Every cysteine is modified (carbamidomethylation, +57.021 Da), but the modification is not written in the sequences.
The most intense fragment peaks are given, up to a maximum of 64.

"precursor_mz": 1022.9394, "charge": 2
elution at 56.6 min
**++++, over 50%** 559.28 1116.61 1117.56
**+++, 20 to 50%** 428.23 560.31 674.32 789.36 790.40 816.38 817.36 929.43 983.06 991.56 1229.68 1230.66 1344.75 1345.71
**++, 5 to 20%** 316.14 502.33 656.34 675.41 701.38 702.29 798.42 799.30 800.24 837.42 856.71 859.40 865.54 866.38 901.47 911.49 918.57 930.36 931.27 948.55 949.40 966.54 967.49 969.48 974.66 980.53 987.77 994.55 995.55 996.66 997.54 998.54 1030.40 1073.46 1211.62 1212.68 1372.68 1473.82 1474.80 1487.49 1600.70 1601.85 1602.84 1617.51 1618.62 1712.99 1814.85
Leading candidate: no confident match
Observed mass: 2043.864 Da

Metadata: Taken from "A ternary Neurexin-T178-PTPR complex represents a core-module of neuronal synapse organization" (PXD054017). Species listed for the study: Mus musculus and Rattus norvegicus. Sample details: material: brain membrane fraction; treatment: affinity purification with anti-PTPRS; method: Orbitrap Elite, CID top10. Cleavage enzyme: trypsin. Fragmentation technique: CID. Fragments were measured at unit resolution, so match them within 0.5 m/z.